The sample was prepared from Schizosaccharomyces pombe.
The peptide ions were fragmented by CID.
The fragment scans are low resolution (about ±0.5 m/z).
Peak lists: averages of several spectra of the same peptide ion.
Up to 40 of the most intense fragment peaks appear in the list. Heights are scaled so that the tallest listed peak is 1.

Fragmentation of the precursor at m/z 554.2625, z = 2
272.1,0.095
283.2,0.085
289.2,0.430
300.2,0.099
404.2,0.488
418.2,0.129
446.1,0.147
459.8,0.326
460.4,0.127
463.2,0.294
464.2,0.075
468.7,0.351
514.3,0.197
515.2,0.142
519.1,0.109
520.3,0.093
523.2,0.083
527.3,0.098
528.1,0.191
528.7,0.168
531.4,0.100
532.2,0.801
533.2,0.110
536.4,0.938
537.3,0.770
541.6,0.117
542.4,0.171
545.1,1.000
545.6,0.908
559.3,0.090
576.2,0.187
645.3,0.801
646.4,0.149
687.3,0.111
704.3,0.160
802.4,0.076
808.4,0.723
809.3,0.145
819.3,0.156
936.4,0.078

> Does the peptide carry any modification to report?
No, nothing to report.

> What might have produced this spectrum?
GNQYLQDNR (prob. 0.99)

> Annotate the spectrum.
272.1 (a3 or y2-NH3), 283.2 (b3-NH3), 289.2 (y2), 300.2 (b3), 404.2 (y3), 446.1 (b4-NH3), 463.2 (b4), 464.2 (b4 13C), 468.7 (y7²⁺), 532.2 (y4), 533.2 (y4 13C), 545.1 (p-H2O²⁺), 559.3 (b5-NH3), 576.2 (b5), 645.3 (y5), 646.4 (y5 13C), 687.3 (b6-NH3), 704.3 (b6), 802.4 (b7-NH3), 808.4 (y6), 809.3 (y6 13C), 819.3 (b7), 936.4 (y7)

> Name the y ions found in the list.
y2, y3, y4, y5, y6 and y7.

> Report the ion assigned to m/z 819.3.
At m/z 819.3: b7, corresponding to the first 7 residues (GNQYLQD), charge 1+.

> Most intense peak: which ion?
What appears at m/z 545.1 is p-H2O²⁺, namely the whole peptide after loss of water.

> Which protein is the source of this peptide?
Probable methionine--tRNA ligase, cytoplasmic (rar1, Q9UUF2), residues 679 to 687.